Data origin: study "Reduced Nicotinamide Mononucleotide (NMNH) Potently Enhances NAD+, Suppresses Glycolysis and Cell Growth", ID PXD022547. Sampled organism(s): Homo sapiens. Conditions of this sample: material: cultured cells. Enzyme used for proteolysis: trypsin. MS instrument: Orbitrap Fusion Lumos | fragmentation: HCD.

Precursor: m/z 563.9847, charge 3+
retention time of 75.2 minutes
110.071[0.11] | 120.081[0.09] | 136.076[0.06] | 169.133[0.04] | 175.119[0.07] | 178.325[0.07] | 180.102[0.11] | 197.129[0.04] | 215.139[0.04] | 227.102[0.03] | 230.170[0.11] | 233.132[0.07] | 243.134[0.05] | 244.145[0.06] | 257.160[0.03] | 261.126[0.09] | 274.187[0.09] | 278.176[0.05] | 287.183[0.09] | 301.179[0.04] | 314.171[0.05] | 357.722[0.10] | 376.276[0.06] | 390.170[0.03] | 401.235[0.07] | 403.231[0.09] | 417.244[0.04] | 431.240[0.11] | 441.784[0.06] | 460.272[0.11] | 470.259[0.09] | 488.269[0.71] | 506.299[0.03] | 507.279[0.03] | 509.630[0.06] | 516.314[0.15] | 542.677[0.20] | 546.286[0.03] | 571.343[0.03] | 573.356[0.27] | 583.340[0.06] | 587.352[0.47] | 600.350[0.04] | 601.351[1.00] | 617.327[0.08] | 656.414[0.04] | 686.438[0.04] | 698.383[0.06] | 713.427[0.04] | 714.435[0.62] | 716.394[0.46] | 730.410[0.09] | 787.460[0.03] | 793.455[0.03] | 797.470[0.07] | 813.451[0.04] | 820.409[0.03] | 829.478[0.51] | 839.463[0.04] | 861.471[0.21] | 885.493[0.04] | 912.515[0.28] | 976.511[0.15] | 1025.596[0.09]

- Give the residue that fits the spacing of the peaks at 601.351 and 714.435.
  The spacing comes out at 113.084. That corresponds to leucine or isoleucine (L/I), residue mass 113.084.

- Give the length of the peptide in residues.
  Peptide length = 13 residues.

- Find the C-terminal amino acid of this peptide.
  The residue is valine (V).

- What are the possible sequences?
  (+229.16)-GNSIIM(+15.99)LEALERV (99%)

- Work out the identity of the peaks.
  274.187 [y2 +RV], 403.231 [y3 +E], 516.314 [y4 +L], 587.352 [y5 +A], 716.394 [y6 +E], 829.478 [y7 +L], 976.511 [y8 +M(+15.99)], 401.235 [b2 +(+229.16)-GN], 488.269 [b3 +S], 601.351 [b4 +I], 714.435 [b5 +I], 861.471 [b6 +M(+15.99)], 257.160 [y2-NH3], 698.383 [y6-H2O], 912.515 [y8-CH4SO], 1025.596 [y9-CH4SO], 470.259 [b3-H2O], 583.340 [b4-H2O], 797.470 [b6-CH4SO], 460.272 [a3], 573.356 [a4], 686.438 [a5], 215.139 [internal-LE-CO], 233.132 [internal-IM(+15.99)-CO], 243.134 [internal-LE], 261.126 [internal-IM(+15.99)], 314.171 [internal-LEA], 390.170 [internal-M(+15.99)LE], 230.170 [whole tag]

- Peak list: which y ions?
  y2, y3, y4, y5, y6, y7 and y8.